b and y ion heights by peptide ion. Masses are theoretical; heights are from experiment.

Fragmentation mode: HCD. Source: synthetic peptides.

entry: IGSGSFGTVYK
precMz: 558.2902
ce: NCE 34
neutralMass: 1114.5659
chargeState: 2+
x: [147.113, 171.113, 258.145, 310.176, 315.166, 409.245, 510.292, 567.314, 714.382, 801.414, 858.436, 945.468, 1002.489]
intensity: [43, 39, 32, 20, 3, 10, 7, 34, 20, 21, 24, 37, 100]
ann: ["y1", "b2", "b3", "y2", "b4", "y3", "y4", "y5", "y6", "y7", "y8", "y9", "y10"]

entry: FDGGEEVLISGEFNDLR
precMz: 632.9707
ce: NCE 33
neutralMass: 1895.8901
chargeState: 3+
x: [175.119, 263.103, 288.203, 377.146, 403.230, 506.188, 517.273, 635.231, 664.341, 734.299, 793.384, 847.383, 850.405, 937.437, 1050.521, 1163.605]
intensity: [19, 7, 51, 5, 6, 5, 18, 15, 38, 24, 12, 15, 51, 100, 25, 5]
ann: ["y1", "b2", "y2", "b4", "y3", "b5", "y4", "b6", "y5", "b7", "y6", "b8", "y7", "y8", "y9", "y10"]

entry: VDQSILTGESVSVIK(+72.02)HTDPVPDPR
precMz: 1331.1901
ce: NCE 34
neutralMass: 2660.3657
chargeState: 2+
x: [175.119, 272.172, 343.161, 430.193, 484.251, 543.277, 680.373, 896.447, 1033.506, 1233.622, 1346.706, 1532.807]
intensity: [13, 100, 6, 4, 3, 3, 27, 3, 5, 5, 4, 4]
ann: ["y1", "y2", "b3", "b4", "y4", "b5", "y6", "y8", "y9", "y10", "y11", "y13"]

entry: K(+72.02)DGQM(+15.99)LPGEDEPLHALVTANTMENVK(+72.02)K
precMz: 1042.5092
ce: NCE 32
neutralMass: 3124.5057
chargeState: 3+
x: [147.113, 316.150, 347.229, 373.172, 446.297, 458.216, 501.230, 518.261, 553.779, 560.340, 648.266, 689.383, 761.350, 814.427, 818.370, 820.423, 853.888, 858.403, 910.430, 915.424, 919.496, 921.471, 959.964, 984.017, 1035.514, 1041.530, 1106.551, 1134.562, 1183.089, 1207.599, 1239.631, 1283.594, 1288.536, 1306.667, 1313.149, 1385.589, 1463.202, 1490.788, 1706.769, 1837.984, 1918.922]
intensity: [25, 18, 18, 16, 6, 6, 26, 6, 2, 13, 13, 4, 34, 7, 2, 1, 2, 9, 10, 9, 7, 2, 3, 8, 5, 7, 2, 14, 100, 23, 19, 5, 3, 19, 4, 7, 5, 3, 2, 1, 1]
ann: ["y1", "b2", "y2", "b3", "y3", "b8²⁺", "b4", "y8²⁺", "y9²⁺", "y4", "b5", "y5", "b6", "y14²⁺", "b14²⁺", "y6", "b15²⁺", "b7", "b16²⁺", "b8", "y16²⁺", "y7", "b17²⁺", "y17²⁺", "y8", "y18²⁺", "y9", "y20²⁺", "y21²⁺", "y10", "y22²⁺", "b23²⁺", "b11", "y11", "y23²⁺", "b12", "y26²⁺", "y13", "b15", "y16", "b17"]

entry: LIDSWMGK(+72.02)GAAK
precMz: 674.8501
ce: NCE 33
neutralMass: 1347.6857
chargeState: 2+
x: [147.113, 218.150, 227.175, 289.187, 342.202, 346.208, 429.234, 460.737, 546.325, 603.346, 615.314, 734.387, 920.466, 1007.498, 1122.525, 1235.609]
intensity: [11, 6, 32, 5, 16, 32, 5, 1, 10, 60, 1, 57, 26, 38, 100, 9]
ann: ["y1", "y2", "b2", "y3", "b3", "y4", "b4", "y8²⁺", "y5", "y6", "b5", "y7", "y8", "y9", "y10", "y11"]